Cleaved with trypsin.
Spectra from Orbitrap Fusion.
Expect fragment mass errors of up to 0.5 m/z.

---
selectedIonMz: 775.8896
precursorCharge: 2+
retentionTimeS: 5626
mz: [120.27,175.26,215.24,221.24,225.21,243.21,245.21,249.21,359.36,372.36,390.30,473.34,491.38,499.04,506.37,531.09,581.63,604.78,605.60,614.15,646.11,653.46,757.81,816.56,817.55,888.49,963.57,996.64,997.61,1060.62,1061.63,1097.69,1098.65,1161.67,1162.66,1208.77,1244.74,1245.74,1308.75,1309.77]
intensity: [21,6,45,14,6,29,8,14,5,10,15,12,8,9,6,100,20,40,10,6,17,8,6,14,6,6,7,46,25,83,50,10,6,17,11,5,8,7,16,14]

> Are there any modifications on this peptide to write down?
Yes, it bears oxidation on M6.

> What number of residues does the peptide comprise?
12 residues long.

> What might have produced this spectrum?
EIFTPM(+15.99)YFFLAR
Chance of being right: 99%

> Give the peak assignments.
120.27 is Imm-F, 175.26 is y1, 215.24 is a2, 225.21 is b2-H2O, 243.21 is b2, 359.36 is y3, 372.36 is b3-H2O, 390.30 is b3, 473.34 is b4-H2O, 491.38 is b4, 506.37 is y4, 531.09 is y8^2, 581.63 is y9^2, 646.11 is y10-H2O^2, 653.46 is y5, 816.56 is y6, 817.55 is y6 isotope, 963.57 is y7, 1060.62 is y8, 1061.63 is y8 isotope, 1161.67 is y9, 1162.66 is y9 isotope, 1308.75 is y10, 1309.77 is y10 isotope